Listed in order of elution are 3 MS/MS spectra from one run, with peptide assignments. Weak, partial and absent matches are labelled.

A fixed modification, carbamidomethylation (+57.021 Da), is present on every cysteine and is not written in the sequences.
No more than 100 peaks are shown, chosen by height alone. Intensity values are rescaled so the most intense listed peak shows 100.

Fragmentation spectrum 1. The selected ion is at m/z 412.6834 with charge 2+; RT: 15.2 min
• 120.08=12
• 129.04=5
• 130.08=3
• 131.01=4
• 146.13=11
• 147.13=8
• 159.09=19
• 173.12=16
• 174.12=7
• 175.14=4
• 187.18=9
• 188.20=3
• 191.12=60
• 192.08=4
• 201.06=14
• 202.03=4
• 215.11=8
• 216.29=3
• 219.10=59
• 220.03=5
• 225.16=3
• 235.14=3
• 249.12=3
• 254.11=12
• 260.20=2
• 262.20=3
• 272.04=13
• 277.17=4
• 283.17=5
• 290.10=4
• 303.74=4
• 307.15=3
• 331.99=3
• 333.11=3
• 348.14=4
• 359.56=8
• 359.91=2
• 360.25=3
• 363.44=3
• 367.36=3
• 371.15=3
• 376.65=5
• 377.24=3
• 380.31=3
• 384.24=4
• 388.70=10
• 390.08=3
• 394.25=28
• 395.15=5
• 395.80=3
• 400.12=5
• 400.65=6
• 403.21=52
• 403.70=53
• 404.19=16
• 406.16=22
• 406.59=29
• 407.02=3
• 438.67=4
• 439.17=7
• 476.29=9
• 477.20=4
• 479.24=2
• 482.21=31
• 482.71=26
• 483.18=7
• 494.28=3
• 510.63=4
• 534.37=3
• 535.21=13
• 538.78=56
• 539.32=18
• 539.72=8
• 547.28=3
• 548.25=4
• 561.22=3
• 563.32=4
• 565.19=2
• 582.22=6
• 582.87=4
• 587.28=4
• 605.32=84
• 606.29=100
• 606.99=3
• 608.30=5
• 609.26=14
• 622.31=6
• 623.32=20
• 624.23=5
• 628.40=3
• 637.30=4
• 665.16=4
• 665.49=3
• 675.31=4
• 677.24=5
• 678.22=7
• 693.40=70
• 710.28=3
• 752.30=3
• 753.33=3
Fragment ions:
mz,ion
307.15,y2 +CK
406.16,y3 +V
535.21,y4 +E
606.29,y5 +A
693.40,y6 +S
219.10,b2 +MS
678.22,b6
201.06,b2-H2O
272.04,b3-H2O
191.12,a2
262.20,a3
403.70,parent-H2O++
Proposed peptide: MSAEVCK
Chance of being right: 90%

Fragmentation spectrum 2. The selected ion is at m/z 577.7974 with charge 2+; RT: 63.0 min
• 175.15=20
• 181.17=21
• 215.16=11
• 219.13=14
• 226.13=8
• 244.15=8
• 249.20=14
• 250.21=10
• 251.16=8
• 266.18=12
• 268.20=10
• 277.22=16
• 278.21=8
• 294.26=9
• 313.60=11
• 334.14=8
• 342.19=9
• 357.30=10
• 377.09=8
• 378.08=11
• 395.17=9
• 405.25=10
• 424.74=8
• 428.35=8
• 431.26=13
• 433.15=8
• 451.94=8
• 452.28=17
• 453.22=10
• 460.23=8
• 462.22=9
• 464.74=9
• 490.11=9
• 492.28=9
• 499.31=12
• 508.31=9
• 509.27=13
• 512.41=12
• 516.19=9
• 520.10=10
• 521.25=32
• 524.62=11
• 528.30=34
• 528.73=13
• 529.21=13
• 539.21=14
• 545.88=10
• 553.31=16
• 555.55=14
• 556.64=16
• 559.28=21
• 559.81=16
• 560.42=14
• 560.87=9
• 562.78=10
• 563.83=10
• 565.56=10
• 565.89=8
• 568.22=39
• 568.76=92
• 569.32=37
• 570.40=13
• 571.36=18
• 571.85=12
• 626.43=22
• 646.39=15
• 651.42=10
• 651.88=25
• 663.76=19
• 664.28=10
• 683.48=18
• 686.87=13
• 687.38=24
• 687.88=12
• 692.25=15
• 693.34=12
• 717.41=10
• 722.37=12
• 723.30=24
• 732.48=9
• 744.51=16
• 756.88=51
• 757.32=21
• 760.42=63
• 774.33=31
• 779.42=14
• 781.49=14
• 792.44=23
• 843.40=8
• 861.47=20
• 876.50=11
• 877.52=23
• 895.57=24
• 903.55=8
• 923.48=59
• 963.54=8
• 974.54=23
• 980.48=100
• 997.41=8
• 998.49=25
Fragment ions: no ion series assigned
Proposed peptide: unassigned

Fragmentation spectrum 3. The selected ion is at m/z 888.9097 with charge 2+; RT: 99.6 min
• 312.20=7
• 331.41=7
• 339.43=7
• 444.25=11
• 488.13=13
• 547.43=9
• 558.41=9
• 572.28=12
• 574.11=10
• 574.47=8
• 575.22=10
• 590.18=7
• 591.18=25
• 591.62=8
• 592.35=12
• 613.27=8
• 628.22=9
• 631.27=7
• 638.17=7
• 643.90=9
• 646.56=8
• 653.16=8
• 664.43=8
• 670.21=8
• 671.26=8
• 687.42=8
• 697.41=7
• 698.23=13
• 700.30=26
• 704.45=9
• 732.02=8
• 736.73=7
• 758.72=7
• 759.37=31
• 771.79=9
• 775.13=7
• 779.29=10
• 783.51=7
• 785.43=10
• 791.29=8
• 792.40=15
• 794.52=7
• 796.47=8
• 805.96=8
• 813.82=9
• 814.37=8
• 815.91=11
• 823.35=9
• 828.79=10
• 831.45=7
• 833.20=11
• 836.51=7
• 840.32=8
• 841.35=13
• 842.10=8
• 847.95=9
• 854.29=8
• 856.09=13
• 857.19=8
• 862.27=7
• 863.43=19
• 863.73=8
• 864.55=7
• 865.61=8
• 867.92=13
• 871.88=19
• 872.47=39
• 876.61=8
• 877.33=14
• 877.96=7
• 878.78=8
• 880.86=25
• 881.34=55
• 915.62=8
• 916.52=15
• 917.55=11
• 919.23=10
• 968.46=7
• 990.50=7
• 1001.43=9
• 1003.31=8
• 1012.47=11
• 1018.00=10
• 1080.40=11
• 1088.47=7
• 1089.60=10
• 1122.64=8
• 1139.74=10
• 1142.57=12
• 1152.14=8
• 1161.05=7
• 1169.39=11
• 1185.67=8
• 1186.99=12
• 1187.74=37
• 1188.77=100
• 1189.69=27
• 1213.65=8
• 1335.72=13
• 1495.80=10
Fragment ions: no ion series assigned
Proposed peptide: unidentified

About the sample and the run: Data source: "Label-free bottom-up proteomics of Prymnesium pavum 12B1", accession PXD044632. The biological source of the sample is Prymnesium parvum. The sample: strain: 12B1; material: lyophilized cell pellet; extract: tryptic peptides (urea/SDS lysate). Proteins were subjected to digestion with trypsin. These are CID spectra acquired on Orbitrap Fusion. Fragment tolerance: 0.5 m/z.